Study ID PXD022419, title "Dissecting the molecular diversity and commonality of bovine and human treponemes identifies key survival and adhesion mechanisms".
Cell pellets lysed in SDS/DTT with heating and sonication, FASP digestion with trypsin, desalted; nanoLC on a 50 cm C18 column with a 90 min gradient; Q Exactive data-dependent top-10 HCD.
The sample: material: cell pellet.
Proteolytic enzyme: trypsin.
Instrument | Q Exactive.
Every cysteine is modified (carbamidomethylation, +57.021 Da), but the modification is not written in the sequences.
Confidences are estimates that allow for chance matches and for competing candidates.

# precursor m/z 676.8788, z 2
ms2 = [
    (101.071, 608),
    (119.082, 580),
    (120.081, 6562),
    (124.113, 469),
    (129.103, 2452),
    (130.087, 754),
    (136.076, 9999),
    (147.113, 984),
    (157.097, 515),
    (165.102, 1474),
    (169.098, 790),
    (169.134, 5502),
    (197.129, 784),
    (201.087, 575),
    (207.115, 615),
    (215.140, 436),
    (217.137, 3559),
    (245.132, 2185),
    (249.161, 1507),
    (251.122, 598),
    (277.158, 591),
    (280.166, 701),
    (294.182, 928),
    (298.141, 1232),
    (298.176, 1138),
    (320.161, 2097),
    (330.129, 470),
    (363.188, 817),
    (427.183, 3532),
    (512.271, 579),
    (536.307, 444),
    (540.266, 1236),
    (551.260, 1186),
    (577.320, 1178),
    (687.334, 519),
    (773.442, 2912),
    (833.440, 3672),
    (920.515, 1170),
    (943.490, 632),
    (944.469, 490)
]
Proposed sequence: GVYLFPVTLSEK
How sure: 99%
Other candidates: none in contention
Calculated mass: 1351.7388 Da | Error: +3.2 ppm | Share of listed intensity explained: 57% | Backbone bonds with an ion: 7 of 11 | Measured neutral mass: 1351.743 Da | Stretches of unproven order: G1-V2, P6-V7, T8-L9, S10-E11
Peak annotations:
- Imm-F, 120.08
- a2, 129.10
- y1-NH3, 130.09
- Imm-Y, 136.08
- y1, 147.11
- b2, 157.10
- PV-CO internal, 169.13
- PV internal, 197.13
- TL internal, 215.14
- PVT-H2O internal, 280.17
- PVT internal, 298.18
- b3, 320.16
- y3, 363.19
- y5, 577.32
- y7, 773.44
- y8, 920.52